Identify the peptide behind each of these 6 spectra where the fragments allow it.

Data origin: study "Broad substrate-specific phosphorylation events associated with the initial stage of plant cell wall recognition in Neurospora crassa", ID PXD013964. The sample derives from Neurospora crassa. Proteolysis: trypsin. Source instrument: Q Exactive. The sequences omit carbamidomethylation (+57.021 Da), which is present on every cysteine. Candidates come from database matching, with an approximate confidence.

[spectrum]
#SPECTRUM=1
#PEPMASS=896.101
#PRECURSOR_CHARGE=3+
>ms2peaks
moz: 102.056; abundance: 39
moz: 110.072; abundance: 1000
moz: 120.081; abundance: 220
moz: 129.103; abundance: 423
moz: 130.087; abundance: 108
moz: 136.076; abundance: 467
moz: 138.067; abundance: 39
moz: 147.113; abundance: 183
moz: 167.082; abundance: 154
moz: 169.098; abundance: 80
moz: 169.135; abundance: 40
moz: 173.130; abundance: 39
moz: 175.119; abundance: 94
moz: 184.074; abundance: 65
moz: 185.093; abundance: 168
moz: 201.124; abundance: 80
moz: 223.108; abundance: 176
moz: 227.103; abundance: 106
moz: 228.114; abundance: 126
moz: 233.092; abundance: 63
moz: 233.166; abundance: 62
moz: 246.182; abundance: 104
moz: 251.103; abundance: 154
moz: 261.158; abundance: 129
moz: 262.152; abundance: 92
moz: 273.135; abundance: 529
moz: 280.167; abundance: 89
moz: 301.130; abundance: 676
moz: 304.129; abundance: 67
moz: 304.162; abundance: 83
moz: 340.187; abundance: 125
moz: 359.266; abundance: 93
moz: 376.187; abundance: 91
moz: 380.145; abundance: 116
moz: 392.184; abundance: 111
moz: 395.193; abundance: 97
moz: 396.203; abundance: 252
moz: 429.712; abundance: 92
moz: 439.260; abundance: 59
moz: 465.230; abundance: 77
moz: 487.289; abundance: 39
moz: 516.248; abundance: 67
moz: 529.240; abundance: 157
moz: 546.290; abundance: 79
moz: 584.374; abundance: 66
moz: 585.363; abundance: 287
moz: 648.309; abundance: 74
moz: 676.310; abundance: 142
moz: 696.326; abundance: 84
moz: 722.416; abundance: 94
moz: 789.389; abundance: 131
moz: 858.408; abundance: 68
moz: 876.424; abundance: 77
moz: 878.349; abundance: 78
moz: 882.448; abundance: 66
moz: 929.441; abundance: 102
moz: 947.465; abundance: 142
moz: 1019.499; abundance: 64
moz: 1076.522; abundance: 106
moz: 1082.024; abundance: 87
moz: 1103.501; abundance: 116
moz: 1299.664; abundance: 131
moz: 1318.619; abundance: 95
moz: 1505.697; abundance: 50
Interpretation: HYLDFLSAYSAVNQGHCHPELVK at M+1 [firm, 98%]
Peak annotations:
102.056 E immonium
110.072 H immonium
120.081 F immonium
129.103 y(1)-H2O
130.087 y(1)-NH3
136.076 Y immonium
147.113 y(1)
173.130 int. LS-CO
201.124 int. LS
223.108 int. YS-CO
227.103 int. PE
233.092 int. YS-H2O
233.166 int. FL-CO
246.182 y(2)
251.103 int. YS
261.158 int. FL
273.135 a(2)
301.130 b(2)
340.187 int. PEL
359.266 y(3)
376.187 int. LDF
392.184 int. YLD
395.193 b(6)++
396.203 b(3)-H2O
429.712 b(7)-H2O++
465.230 b(8)-H2O++
529.240 b(4)
585.363 y(5)
648.309 a(5)
676.310 b(5)
722.416 y(6)
789.389 b(6)
858.408 b(7)-H2O
876.424 b(7)
882.448 y(7)
929.441 b(8)-H2O
947.465 b(8)
1019.499 y(8)
1076.522 y(9)
1318.619 y(11)

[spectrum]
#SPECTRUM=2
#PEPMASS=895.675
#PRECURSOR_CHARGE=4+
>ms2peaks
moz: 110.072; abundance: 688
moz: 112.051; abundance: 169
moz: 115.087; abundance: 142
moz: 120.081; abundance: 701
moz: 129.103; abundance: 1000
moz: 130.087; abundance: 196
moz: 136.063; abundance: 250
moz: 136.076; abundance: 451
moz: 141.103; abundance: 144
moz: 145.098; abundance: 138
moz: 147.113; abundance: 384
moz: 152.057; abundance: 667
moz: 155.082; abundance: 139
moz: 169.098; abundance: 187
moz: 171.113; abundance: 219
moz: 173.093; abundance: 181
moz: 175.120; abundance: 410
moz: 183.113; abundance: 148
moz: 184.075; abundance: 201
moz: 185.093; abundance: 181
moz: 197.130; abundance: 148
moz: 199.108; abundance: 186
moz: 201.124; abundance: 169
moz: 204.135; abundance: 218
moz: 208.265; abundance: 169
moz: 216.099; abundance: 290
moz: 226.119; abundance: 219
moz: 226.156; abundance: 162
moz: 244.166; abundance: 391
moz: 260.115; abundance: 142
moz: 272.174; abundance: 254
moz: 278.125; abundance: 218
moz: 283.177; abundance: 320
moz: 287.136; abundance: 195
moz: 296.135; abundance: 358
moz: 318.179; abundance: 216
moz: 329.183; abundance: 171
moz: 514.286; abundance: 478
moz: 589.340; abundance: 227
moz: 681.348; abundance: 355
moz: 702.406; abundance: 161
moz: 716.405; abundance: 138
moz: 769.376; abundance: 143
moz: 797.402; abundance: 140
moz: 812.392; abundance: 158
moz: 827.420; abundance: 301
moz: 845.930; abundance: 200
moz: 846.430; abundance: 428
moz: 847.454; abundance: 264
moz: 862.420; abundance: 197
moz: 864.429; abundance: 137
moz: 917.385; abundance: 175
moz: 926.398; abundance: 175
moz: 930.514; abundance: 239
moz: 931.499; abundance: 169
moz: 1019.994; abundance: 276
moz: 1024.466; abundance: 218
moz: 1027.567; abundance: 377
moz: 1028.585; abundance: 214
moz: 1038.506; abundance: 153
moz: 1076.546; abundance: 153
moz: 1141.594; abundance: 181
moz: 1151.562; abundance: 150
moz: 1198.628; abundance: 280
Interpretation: ASHPSLPHPPM(ox)S(ph)PSSSSAISTGGLGGGPPMLSALNGK at M+2 [tentative, 55%]; alternatively ASHPSLPHPPM(ox)SPS(ph)SSSAISTGGLGGGPPMLSALNGK at M+2 [speculative, 10%]; alternatively ASHPSLPHPPM(ox)SPSS(ph)SSAISTGGLGGGPPMLSALNGK at M+2 [speculative, 10%]; alternatively ASHPSLPHPPM(ox)SPSSS(ph)SAISTGGLGGGPPMLSALNGK at M+2 [speculative, 10%]
Peak annotations under the best match:
110.072 H immonium
129.103 y(1)-H2O
130.087 y(1)-NH3
147.113 y(1)
204.135 y(2)
216.099 int. TGG
278.125 b(3)-H2O
296.135 b(3)
318.179 y(3)
329.183 int. TGGL
514.286 y(10)++
589.340 y(6)
702.406 y(7)
827.420 b(8)
917.385 b(18)-H2O++
926.398 b(18)++
930.514 y(9)
1027.567 y(10)
1141.594 y(12)
1198.628 y(13)

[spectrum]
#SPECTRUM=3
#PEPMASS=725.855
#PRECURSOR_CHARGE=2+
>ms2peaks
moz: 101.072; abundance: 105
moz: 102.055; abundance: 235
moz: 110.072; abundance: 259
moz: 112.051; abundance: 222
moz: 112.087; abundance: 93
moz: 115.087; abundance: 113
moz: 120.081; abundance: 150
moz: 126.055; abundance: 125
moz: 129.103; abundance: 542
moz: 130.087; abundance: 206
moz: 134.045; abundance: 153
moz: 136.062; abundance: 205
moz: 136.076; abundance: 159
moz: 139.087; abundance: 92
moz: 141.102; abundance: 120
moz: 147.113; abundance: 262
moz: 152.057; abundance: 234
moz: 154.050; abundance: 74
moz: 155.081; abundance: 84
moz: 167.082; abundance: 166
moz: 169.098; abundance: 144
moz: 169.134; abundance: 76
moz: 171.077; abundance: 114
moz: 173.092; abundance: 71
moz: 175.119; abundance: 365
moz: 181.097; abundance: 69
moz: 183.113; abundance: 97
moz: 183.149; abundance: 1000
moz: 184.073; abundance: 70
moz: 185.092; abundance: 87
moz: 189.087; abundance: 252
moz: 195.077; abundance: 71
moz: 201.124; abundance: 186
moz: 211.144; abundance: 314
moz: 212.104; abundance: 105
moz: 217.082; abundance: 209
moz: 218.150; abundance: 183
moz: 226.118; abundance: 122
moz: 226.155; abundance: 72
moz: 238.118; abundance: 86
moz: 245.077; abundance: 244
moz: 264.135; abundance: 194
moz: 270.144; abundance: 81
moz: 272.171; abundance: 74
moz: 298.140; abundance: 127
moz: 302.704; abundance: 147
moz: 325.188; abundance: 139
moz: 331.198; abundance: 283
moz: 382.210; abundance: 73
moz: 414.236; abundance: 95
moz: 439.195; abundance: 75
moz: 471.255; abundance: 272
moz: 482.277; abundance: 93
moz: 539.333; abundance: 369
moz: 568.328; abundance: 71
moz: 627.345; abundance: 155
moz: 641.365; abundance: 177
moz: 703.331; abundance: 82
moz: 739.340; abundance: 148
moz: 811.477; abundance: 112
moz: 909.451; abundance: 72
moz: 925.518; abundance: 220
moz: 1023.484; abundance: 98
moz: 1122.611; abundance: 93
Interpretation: SEPINGLGIGT(ph)PSK at M+1 [firm, 99%]
Peak annotations:
102.055 E immonium
129.103 y(1)-H2O
130.087 y(1)-NH3
147.113 y(1)
189.087 a(2)
217.082 b(2)
325.188 int. PIN
331.198 y(3)
382.210 int. PING
414.236 y(4)-H3PO4
471.255 y(5)-H3PO4
568.328 y(12)-H3PO4++
641.365 y(7)-H3PO4
739.340 y(7)
909.451 y(9)
925.518 y(10)-H3PO4
1023.484 y(10)

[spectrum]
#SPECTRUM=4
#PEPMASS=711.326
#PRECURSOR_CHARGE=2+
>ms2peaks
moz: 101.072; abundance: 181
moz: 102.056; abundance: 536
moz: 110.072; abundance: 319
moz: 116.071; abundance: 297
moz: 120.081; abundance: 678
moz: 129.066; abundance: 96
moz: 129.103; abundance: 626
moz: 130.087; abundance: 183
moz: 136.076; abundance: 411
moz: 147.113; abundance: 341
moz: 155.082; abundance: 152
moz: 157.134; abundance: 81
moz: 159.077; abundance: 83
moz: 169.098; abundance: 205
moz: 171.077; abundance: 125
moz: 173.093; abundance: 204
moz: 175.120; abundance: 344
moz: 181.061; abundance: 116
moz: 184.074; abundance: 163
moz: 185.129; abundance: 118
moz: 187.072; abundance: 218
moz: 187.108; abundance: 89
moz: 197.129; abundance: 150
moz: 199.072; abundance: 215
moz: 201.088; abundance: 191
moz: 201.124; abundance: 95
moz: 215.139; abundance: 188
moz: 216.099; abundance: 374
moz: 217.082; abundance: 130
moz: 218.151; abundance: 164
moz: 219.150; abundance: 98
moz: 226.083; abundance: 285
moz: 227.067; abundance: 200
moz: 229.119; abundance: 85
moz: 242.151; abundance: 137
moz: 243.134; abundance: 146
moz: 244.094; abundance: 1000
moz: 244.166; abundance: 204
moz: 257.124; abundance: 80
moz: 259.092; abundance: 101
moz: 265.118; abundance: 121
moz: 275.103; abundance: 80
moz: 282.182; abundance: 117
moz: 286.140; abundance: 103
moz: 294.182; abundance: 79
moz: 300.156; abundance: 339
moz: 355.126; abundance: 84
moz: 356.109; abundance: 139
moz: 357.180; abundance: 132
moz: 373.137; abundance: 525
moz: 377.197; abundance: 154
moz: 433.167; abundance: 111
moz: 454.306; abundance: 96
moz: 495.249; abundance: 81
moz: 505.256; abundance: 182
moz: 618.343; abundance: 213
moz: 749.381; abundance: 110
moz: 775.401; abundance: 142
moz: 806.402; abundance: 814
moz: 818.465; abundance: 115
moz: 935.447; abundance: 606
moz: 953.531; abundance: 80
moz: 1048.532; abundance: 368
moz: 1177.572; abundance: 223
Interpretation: NEELEGMLQAMR at M+1 [good, 90%]
Peak annotations:
101.072 Q immonium
102.056 E immonium
175.120 y(1)
216.099 a(2)
226.083 b(2)-H2O
227.067 b(2)-NH3
244.094 b(2)
300.156 int. LEG
355.126 b(3)-H2O
356.109 b(3)-NH3
373.137 b(3)
377.197 y(3)
505.256 y(4)
618.343 y(5)
749.381 y(6)
806.402 y(7)
935.447 y(8)
1048.532 y(9)
1177.572 y(10)

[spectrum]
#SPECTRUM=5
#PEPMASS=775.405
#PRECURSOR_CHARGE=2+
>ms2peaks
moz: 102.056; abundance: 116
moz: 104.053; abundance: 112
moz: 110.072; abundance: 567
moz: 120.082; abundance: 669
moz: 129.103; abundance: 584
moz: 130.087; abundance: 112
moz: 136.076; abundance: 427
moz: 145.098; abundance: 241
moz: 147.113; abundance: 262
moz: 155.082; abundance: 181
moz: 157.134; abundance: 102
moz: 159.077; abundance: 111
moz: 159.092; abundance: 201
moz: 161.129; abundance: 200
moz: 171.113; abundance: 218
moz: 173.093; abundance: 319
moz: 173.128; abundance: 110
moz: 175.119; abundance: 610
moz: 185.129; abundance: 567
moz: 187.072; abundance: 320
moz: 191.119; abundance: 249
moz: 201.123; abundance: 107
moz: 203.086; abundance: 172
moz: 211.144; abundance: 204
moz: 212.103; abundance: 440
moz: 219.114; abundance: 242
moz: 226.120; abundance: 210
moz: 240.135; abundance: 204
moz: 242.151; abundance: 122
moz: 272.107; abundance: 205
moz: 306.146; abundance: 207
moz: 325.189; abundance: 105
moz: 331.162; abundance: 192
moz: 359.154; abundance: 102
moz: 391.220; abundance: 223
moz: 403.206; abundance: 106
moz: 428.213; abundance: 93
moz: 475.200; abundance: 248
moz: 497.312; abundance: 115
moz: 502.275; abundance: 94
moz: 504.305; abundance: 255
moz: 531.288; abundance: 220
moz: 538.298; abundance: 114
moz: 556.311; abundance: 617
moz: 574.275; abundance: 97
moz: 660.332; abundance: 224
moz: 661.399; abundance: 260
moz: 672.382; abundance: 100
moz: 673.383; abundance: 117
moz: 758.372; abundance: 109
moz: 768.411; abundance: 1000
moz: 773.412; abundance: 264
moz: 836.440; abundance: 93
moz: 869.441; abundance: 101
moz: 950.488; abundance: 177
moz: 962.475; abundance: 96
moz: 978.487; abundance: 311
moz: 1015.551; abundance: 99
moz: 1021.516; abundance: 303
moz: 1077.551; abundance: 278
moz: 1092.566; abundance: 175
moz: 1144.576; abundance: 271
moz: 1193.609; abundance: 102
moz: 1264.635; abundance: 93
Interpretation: FASVENKLENLER at M+1 [firm, 99%]
Peak annotations:
102.056 E immonium
120.082 F immonium
175.119 y(1)
191.119 a(2)
219.114 b(2)
306.146 b(3)
531.288 y(4)
660.332 y(5)
758.372 b(7)-H2O
773.412 y(6)
1015.551 y(8)
1144.576 y(9)

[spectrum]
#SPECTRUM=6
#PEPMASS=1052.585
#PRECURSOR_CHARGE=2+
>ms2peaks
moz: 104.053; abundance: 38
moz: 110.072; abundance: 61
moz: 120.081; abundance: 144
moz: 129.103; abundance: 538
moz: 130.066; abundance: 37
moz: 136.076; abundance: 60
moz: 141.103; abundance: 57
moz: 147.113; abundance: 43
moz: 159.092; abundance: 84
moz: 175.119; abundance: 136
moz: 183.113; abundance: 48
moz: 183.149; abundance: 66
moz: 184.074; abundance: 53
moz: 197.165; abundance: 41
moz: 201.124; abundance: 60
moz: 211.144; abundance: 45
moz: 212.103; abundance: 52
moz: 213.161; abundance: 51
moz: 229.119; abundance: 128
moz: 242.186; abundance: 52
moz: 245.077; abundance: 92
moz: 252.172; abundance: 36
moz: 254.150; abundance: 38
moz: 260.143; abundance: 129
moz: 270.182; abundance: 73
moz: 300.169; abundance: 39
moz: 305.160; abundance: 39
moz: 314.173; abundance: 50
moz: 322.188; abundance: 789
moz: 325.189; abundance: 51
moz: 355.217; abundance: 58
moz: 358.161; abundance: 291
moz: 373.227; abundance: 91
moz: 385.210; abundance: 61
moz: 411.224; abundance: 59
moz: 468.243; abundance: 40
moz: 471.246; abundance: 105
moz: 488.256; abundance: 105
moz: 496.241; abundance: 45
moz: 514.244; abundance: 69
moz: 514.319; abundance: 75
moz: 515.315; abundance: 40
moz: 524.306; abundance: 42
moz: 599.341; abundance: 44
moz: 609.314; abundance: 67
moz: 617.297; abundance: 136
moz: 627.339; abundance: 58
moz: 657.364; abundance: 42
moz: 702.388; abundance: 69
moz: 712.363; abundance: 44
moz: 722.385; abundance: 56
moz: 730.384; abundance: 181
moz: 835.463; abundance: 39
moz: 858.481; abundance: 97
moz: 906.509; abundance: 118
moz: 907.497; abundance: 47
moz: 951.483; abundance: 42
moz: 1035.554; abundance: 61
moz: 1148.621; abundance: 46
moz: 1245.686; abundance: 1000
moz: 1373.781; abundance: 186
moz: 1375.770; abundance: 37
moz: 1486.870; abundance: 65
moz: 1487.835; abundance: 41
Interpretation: MKLDELKPLEALLTADFR at M+1 [firm, 99%]
Peak annotations:
104.053 M immonium
120.081 F immonium
175.119 y(1)
183.149 int. PL-CO
201.124 int. LD-CO
211.144 int. PL
229.119 int. LD
242.186 int. KL
245.077 int. DE
260.143 b(2)
305.160 y(2)-NH3
314.173 int. LEA
322.188 y(2)
355.217 b(3)-H2O
358.161 int. LDE
373.227 b(3)
411.224 int. PLEA
471.246 int. LDEL
488.256 b(4)
524.306 int. PLEAL
599.341 b(10)++
617.297 b(5)
702.388 a(6)
712.363 b(6)-H2O
722.385 y(6)
730.384 b(6)
835.463 y(7)
858.481 b(7)
906.509 y(8)
1035.554 y(9)
1148.621 y(10)
1245.686 y(11)
1373.781 y(12)
1486.870 y(13)